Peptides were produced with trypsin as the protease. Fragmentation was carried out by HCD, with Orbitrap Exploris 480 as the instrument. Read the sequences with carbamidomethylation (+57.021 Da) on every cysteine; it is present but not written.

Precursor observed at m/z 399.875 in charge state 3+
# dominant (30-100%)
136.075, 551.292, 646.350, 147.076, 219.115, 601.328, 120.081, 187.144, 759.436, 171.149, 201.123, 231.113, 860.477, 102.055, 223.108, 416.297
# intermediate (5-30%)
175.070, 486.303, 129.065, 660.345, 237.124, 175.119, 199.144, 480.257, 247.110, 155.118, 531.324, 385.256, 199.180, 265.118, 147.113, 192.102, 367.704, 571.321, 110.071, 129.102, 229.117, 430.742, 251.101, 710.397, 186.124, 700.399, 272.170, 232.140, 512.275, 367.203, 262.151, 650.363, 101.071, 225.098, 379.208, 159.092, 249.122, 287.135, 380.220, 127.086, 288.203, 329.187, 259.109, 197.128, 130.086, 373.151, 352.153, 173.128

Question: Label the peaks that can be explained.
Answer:
* 147.113 = y(1) +K
* 416.297 = y(3) +LR
* 531.324 = y(4) +D
* 646.350 = y(5) +D
* 759.436 = y(6) +I
* 380.220 = y(6)(2+)
* 860.477 = y(7) +T
* 430.742 = y(7)(2+)
* 512.275 = y(8)(2+) +Y
* 175.070 = b(2) +SS
* 129.102 = y(1)-H2O
* 130.086 = y(1)-NH3
* 147.076 = a(2)
* 136.075 = imm Y

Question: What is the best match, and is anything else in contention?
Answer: SSYTIDDLRK, near certain, 99%
Probably co-isolated: M(ox)VATFGR/2 at m/z 399.20, with y(1) 175.119, y(2) 232.140, b(2) 247.110, y(3) 379.208, y(4) 480.257, y(5) 551.292, y(6) 650.363